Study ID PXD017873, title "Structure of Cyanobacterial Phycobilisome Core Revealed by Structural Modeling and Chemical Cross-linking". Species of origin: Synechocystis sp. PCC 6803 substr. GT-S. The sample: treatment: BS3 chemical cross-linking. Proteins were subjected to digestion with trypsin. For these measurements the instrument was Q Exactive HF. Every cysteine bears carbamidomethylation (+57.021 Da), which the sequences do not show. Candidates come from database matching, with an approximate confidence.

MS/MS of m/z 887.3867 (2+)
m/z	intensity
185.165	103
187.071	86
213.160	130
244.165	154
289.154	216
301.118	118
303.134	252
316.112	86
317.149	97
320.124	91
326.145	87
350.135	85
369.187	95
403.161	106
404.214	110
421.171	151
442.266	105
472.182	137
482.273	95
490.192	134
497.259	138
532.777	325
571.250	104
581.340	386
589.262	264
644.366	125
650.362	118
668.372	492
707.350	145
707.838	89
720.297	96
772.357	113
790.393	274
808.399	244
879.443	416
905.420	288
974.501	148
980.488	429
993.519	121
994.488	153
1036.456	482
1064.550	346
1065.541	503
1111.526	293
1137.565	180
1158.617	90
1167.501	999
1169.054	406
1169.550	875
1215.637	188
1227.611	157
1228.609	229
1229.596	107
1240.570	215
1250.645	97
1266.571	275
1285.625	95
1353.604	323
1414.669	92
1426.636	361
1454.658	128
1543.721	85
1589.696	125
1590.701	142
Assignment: N(deam)GFTSVMMDGSLEADAK - high, 98%
Mods: deamidation on N1
Elemental formula: C73H116N18O29S2
Calculated monoisotopic mass: 1772.7597 Da
Intensity explained: 28%
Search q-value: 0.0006
Protein match: Fructose-bisphosphate aldolase class 2 (fbaA, Q55664)
Position in protein: 97-113
Neutral mass: 1772.759 Da
Order not shown by the fragments: N1-F3, G10-E13, A14-K17
Peak labels:
1167.50: y11
1036.46: y10
1353.60: y13
905.42: y9
1266.57: y12
790.39: y8
589.26: b6-H2O
421.17: b4
490.19: b5-H2O
1454.66: y14
404.21: y4
403.16: b4-H2O
720.30: b7-H2O
320.12: b3
316.11: internal-EAD